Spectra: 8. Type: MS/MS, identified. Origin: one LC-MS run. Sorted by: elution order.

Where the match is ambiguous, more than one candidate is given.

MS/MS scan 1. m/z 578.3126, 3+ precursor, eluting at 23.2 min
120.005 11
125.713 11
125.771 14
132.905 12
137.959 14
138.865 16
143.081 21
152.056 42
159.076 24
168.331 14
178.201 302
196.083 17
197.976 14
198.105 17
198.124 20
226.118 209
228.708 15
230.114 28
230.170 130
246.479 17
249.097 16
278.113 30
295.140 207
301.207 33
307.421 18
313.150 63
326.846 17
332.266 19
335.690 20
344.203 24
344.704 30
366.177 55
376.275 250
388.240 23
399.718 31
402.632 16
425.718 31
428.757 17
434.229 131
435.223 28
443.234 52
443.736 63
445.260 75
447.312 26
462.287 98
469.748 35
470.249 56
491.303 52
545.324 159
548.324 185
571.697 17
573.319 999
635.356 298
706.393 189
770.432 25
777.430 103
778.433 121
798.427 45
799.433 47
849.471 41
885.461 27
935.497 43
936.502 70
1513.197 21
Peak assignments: 376.275 = y1 +K(+229.16) | 491.303 = y2 +D | 548.324 = y3 +G | 635.356 = y4 +S | 706.393 = y5 +A | 777.430 = y6 +A | 935.497 = y8 +SA | 301.207 = b1 +(+229.16)-A | 388.240 = b2 +S | 445.260 = b3 +G | 573.319 = b4 +Q | 798.427 = b6 +PQ | 885.461 = b7 +S | 545.324 = a4 | 770.432 = a6 | 143.081 = int AA | 159.076 = int SA | 198.124 = int QP-28 | 226.118 = int QP | 230.114 = int SAA | 295.140 = int PQS-18 | 313.150 = int PQS | 230.170 = tag ion | 799.433 = b6 isotope
Best match: (+229.16)-ASGQPQSAAASGDK(+229.16) [very high, 99%]

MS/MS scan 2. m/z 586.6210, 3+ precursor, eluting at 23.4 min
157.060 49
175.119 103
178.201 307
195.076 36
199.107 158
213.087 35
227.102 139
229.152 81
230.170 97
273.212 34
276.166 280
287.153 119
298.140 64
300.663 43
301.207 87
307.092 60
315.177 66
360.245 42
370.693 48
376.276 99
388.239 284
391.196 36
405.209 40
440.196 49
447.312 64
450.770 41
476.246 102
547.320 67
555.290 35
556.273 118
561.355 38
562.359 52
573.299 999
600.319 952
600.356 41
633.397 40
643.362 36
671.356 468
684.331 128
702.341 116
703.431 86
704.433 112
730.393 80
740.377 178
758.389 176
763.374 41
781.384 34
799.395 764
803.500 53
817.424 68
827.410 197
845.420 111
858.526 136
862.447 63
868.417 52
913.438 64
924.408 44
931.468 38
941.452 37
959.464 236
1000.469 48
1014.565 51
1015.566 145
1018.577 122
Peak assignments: 175.119 = y1 +R | 276.166 = y2 +T | 405.209 = y3 +E | 476.246 = y4 +A | 573.299 = y5 +P | 287.153 = y5(2+) | 702.341 = y6 +E | 799.395 = y7 +P | 913.438 = y8 +N | 1000.469 = y9 +S | 301.207 = b1 +(+229.16)-A | 388.239 = b2 +S | 600.319 = b4 +PD | 671.356 = b5 +A | 758.389 = b6 +S | 845.420 = b7 +S | 959.464 = b8 +N | 555.290 = y5-18 | 556.273 = y5-17 | 684.331 = y6-18 | 781.384 = y7-18 | 391.196 = y7-18(2+) | 740.377 = b6-18 | 827.410 = b7-18 | 941.452 = b8-18 | 273.212 = a1 | 360.245 = a2 | 643.362 = a5 | 730.393 = a6 | 817.424 = a7 | 931.468 = a8 | 199.107 = int PE-28 | 213.087 = int PD | 227.102 = int PE | 298.140 = int EPA | 230.170 = tag ion
Best match: (+229.16)-ASPDASSNPEPAETR [very high, 99%]

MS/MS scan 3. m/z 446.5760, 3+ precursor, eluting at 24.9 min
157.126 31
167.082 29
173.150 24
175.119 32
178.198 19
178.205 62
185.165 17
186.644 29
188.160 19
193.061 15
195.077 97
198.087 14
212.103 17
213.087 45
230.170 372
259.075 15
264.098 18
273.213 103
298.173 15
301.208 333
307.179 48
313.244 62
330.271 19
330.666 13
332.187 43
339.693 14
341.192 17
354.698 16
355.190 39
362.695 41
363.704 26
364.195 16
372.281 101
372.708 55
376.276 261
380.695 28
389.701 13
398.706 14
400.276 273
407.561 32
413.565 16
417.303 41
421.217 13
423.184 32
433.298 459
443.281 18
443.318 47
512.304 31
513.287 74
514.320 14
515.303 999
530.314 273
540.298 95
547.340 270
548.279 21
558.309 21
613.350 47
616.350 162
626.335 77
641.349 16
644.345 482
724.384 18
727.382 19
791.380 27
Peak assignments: 376.276 = y1 +K(+229.16) | 433.298 = y2 +G | 547.340 = y3 +N | 301.208 = b1 +(+229.16)-A | 400.276 = b2 +V | 515.303 = b3 +D | 644.345 = b4 +E | 791.380 = b5 +M(+15.99) | 530.314 = y3-17 | 626.335 = b4-18 | 727.382 = b5-64 | 273.213 = a1 | 372.281 = a2 | 616.350 = a4 | 230.170 = tag ion
Best match: (+229.16)-AVDEM(+15.99)NGK(+229.16) [very high, 99%]

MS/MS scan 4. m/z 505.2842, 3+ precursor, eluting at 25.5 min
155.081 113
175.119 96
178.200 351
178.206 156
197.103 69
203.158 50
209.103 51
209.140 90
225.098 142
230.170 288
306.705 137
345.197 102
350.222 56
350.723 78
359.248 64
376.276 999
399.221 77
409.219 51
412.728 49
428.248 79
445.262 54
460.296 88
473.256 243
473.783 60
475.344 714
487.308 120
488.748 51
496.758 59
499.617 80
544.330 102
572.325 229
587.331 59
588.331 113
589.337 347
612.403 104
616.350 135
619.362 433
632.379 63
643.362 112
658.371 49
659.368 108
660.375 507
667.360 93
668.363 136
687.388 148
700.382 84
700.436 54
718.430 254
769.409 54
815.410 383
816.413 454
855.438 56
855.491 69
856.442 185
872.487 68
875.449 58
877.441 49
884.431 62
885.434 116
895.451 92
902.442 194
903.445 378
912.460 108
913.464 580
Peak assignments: 376.276 = y1 +K(+229.16) | 475.344 = y2 +V | 612.403 = y3 +H | 306.705 = y3(2+) | 350.222 = y4(2+) +S | 345.197 = b1 +(+229.16)-D | 473.256 = b2 +Q | 572.325 = b3 +V | 643.362 = b4 +A | 700.382 = b5 +G | 815.410 = b6 +D | 902.442 = b7 +S | 359.248 = y1-17 | 399.221 = y5-17(2+) | 884.431 = b7-18 | 445.262 = a2 | 544.330 = a3 | 230.170 = tag ion
Best match: (+229.16)-DQVAGDSHVK(+229.16) [very high, 99%]

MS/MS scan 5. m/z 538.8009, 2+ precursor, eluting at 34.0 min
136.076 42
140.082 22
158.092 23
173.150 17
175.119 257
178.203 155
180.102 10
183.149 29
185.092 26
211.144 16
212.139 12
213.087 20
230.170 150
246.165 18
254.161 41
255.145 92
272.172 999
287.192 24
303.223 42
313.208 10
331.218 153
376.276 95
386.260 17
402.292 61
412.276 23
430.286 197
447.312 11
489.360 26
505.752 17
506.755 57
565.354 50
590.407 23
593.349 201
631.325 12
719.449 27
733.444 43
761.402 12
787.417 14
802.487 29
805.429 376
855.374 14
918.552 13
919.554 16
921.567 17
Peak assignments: 175.119 = y1 +R | 272.172 = y2 +P | 331.218 = b1 +(+229.16)-T | 430.286 = b2 +V | 593.349 = b3 +Y | 805.429 = b5 +PD | 158.092 = y1-17 | 254.161 = y2-18 | 255.145 = y2-17 | 412.276 = b2-18 | 787.417 = b5-18 | 303.223 = a1 | 402.292 = a2 | 565.354 = a3 | 185.092 = int PD-28 | 213.087 = int PD | 136.076 = imm Y | 230.170 = tag ion
Best match: (+229.16)-TVYPDPR [high, 95%]

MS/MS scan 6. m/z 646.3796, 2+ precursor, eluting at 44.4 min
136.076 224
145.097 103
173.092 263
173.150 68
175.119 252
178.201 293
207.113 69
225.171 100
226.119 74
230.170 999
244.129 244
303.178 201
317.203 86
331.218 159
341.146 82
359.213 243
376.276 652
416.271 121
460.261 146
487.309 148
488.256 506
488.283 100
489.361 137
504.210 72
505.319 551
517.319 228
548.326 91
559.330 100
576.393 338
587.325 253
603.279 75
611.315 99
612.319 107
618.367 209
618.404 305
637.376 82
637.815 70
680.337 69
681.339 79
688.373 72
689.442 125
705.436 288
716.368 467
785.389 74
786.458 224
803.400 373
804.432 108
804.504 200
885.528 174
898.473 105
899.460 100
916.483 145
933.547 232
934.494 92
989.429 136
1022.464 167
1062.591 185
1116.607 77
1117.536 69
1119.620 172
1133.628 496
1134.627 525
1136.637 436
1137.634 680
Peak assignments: 376.276 = y1 +K(+229.16) | 489.361 = y2 +L | 576.393 = y3 +S | 705.436 = y4 +E | 804.504 = y5 +V | 933.547 = y6 +E | 359.213 = b1 +(+229.16)-E | 488.256 = b2 +E | 587.325 = b3 +V | 716.368 = b4 +E | 803.400 = b5 +S | 916.483 = b6 +L | 785.389 = b5-18 | 898.473 = b6-18 | 331.218 = a1 | 460.261 = a2 | 559.330 = a3 | 688.373 = a4 | 637.376 = precursor-18(2+) | 230.170 = tag ion
Best match: (+229.16)-EEVESLK(+229.16) [very high, 99%]

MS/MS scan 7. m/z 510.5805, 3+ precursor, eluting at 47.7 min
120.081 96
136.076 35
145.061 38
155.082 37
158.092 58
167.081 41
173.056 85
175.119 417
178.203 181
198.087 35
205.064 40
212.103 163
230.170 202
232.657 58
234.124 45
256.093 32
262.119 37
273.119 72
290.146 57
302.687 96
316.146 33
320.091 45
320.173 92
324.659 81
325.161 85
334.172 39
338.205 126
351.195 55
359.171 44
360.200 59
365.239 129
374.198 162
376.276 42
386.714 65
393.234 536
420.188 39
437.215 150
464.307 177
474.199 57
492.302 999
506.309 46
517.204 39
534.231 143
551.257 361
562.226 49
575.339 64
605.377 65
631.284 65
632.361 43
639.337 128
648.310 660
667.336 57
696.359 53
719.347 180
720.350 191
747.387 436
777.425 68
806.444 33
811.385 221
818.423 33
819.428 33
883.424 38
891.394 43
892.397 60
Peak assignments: 175.119 = y1 +R | 290.146 = y2 +D | 437.215 = y3 +F | 551.257 = y4 +N | 648.310 = y5 +P | 324.659 = y5(2+) | 719.347 = y6 +A | 891.394 = y8 +GD | 393.234 = b1 +(+229.16)-Y | 492.302 = b2 +V | 639.337 = b3 +M(+15.99) | 696.359 = b4 +G | 811.385 = b5 +D | 158.092 = y1-17 | 273.119 = y2-17 | 420.188 = y3-17 | 534.231 = y4-17 | 631.284 = y5-17 | 316.146 = y5-17(2+) | 575.339 = b3-64 | 632.361 = b4-64 | 747.387 = b5-64 | 818.423 = b6-64 | 365.239 = a1 | 464.307 = a2 | 145.061 = int GD-28 | 173.056 = int GD | 205.064 = int M(+15.99)G | 212.103 = int PN | 234.124 = int NF-28 | 262.119 = int NF | 320.091 = int M(+15.99)GD | 359.171 = int PNF | 474.199 = int PNFD | 120.081 = imm F | 136.076 = imm Y | 230.170 = tag ion | 819.428 = b6-64 isotope
Best match: (+229.16)-YVM(+15.99)GDAPNFDR [very high, 99%]

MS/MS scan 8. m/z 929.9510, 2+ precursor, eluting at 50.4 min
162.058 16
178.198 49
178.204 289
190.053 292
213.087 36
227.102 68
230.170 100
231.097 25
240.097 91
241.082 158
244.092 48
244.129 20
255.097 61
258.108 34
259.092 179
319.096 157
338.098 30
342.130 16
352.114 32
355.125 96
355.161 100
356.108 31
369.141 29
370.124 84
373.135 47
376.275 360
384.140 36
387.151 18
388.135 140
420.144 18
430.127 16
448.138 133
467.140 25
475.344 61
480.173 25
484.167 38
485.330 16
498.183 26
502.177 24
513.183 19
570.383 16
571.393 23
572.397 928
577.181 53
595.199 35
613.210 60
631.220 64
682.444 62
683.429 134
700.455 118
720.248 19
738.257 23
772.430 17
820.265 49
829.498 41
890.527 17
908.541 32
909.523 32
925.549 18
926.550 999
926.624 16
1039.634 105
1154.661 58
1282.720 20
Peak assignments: 376.275 = y1 +K(+229.16) | 475.344 = y2 +V | 572.397 = y3 +P | 700.455 = y4 +Q | 829.498 = y5 +E | 926.550 = y6 +P | 1039.634 = y7 +L | 1154.661 = y8 +D | 1282.720 = y9 +Q | 190.053 = b1 +(+42.01)-M(+15.99) | 319.096 = b2 +E | 448.138 = b3 +E | 577.181 = b4 +E | 820.265 = b6 +QD | 682.444 = y4-18 | 683.429 = y4-17 | 908.541 = y6-18 | 909.523 = y6-17 | 255.097 = b2-64 | 384.140 = b3-64 | 430.127 = b3-18 | 513.183 = b4-64 | 162.058 = a1 | 420.144 = a3 | 227.102 = int PE | 231.097 = int EE-28 | 240.097 = int EQ-18 | 241.082 = int EE-18 | 244.092 = int QD | 258.108 = int EQ | 259.092 = int EE | 355.125 = int EQD-18 | 355.161 = int PEQ | 369.141 = int EEQ-18 | 370.124 = int EEE-18 | 373.135 = int EQD | 387.151 = int EEQ | 388.135 = int EEE | 502.177 = int EEQD | 230.170 = tag ion
Best match: (+42.01)-M(+15.99)EEEQDLPEQPVK(+229.16) [very high, 99%]

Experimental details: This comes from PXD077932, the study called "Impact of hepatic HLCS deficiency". The sample was sourced from Mus musculus. Sample conditions: run type: fraction series; material: liver; genotype: Hlcs floxed; time: 24 h fasted; tmt mix: eGFP-injected control and iCre-injected Hlcs liver knockout; fraction: 20. Proteins were subjected to digestion with trypsin. These are HCD spectra acquired on Orbitrap Fusion Lumos.